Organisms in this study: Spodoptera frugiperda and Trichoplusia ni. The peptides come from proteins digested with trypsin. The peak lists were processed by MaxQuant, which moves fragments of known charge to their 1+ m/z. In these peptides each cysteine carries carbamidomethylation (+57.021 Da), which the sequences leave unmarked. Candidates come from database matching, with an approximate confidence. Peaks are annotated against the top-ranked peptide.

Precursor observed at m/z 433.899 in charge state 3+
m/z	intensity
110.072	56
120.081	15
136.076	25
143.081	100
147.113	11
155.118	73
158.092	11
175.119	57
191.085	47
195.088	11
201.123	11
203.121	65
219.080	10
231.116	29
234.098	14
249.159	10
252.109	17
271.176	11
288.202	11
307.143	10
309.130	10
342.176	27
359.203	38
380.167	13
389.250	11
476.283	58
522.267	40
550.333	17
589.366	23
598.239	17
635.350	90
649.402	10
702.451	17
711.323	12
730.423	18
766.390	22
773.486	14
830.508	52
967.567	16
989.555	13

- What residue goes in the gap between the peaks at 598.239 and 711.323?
  The residue matching the gap of 113.084 is leucine or isoleucine (L/I), residue mass 113.084.

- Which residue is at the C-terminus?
  R, that is, arginine.

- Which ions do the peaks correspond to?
  175.119: y1 | 288.202: y2 | 389.250: y3 | 476.283: y4 | 589.366: y5 | 702.451: y6 | 773.486: y7 | 830.508: y8 | 967.567: y9 | 219.080: b2 | 598.239: b7 | 711.323: b8 | 158.092: y1-NH3 | 271.176: y2-NH3 | 191.085: a2 | 252.109: GGH internal | 309.130: GGHG internal | 110.072: immonium H

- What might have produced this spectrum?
  SMGGHGALISTLR
Assignment confidence: confident, 99%
Other contenders: -

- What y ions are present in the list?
  y1, y2, y3, y4, y5, y6, y7, y8 and y9.